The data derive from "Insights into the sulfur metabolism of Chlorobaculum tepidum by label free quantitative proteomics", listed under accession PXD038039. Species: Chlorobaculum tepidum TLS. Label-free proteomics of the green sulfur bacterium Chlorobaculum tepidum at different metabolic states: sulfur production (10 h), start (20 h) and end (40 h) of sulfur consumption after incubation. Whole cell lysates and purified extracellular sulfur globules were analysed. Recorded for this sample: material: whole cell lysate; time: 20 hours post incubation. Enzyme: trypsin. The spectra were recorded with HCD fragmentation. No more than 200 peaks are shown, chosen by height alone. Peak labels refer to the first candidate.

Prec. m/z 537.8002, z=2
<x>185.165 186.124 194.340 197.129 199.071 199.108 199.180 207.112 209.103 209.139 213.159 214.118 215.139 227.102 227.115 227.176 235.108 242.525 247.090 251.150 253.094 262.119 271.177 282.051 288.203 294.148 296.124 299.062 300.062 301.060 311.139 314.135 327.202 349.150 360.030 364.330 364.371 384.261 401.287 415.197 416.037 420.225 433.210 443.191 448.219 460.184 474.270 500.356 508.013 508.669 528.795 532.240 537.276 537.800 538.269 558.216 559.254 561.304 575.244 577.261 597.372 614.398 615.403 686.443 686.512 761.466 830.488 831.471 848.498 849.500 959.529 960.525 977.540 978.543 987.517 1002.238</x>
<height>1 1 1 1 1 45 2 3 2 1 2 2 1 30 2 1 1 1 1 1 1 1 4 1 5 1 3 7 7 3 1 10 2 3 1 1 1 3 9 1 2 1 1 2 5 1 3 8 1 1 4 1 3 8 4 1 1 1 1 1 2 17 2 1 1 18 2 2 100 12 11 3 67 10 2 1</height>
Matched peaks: 288.203 y2 +IR | 401.287 y3 +L | 500.356 y4 +V | 614.398 y5 +N | 761.466 y6 +F | 848.498 y7 +S | 977.540 y8 +E | 227.102 b2 +PE | 314.135 b3 +S | 575.244 b5 +FN | 271.177 y2-NH3 | 384.261 y3-NH3 | 597.372 y5-NH3 | 830.488 y7-H2O | 831.471 y7-NH3 | 959.529 y8-H2O | 296.124 b3-H2O | 443.191 b4-H2O | 558.216 b5-NH3 | 199.108 a2 | 528.795 parent-H2O++ | 537.800 parent++ | 185.165 internal VL-CO | 186.124 internal NV-CO | 199.180 internal LI-CO | 207.112 internal SF-CO | 213.159 internal VL | 214.118 internal NV | 227.176 internal LI | 235.108 internal SF | 262.119 internal FN | 327.202 internal NVL | 349.150 internal SFN | 448.219 internal SFNV | 474.270 internal FNVL | 615.403 y5 M+1 | 849.500 y7 M+1 | 960.525 y8-H2O M+1 | 978.543 y8 M+1
Interpretation: PESFNVLIR
Conf.: 99%
Modified residues: none
Molecular formula: C49H79N13O14
Calculated mass: 1073.5869 Da
Mass error: -1.0 ppm
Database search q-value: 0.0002
From protein: DNA-directed RNA polymerase subunit beta (rpoB, Q8KG15)
Species: Chlorobaculum tepidum
Observed mass: 1073.586 Da